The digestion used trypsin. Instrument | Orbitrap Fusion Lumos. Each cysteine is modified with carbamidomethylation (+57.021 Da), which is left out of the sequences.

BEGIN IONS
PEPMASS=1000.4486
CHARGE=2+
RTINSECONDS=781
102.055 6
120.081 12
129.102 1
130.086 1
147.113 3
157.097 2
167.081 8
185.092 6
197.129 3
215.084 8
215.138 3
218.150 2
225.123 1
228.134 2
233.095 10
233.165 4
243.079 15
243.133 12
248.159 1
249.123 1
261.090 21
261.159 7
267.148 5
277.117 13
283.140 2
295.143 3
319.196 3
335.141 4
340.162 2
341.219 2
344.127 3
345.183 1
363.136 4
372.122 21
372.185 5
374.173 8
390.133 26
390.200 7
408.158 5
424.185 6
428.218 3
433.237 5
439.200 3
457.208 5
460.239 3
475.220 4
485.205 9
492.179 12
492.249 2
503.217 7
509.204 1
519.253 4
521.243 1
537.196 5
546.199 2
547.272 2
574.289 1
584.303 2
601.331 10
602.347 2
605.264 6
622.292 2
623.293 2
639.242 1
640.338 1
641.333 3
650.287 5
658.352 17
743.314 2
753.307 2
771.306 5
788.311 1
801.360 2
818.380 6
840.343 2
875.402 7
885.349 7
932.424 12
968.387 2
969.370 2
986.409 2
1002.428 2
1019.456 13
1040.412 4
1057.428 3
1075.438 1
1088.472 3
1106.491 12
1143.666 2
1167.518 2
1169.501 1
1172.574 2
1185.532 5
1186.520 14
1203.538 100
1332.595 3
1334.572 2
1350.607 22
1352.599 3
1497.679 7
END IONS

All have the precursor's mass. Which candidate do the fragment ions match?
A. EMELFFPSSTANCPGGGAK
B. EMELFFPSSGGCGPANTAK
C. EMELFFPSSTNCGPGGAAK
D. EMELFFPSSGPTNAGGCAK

B, that is, EMELFFPSSGGCGPANTAK. b and y ion matches: 13 for A, 18 for B, 13 for C and 13 for D.

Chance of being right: 99%
Fragment assignments:
a1	102.06
imm(F)	120.08
y1-H2O	129.10
y1-NH3	130.09
y1	147.11
internal PS-CO	157.10
internal PS-H2O	167.08
internal PS	185.09
internal EL-CO	215.14
y2	218.15
internal EL-H2O	225.12
a2	233.10
internal LF-CO	233.17
b2-H2O	243.08
internal EL	243.13
b2	261.09
internal LF	261.16
internal FF-CO	267.15
internal PAN	283.14
internal FF	295.14
y3	319.20
internal GPAN	340.16
b3-H2O	372.12
internal MEL	374.17
b3	390.13
internal ELF	390.20
y4	433.24
a4	475.22
b4-H2O	485.21
b4	503.22
internal MELF	521.24
internal PSSGGC	546.20
y6-NH3	584.30
y6	601.33
a5	622.29
y7-H2O	640.34
b5	650.29
y7	658.35
y8-NH3	801.36
y8	818.38
y9	875.40
y10	932.42
y11-NH3	1002.43
y11	1019.46
y12-H2O	1088.47
y12	1106.49
y13-H2O	1185.53
y13-NH3	1186.52
y13	1203.54
y14-H2O	1332.60
y14	1350.61
y15	1497.68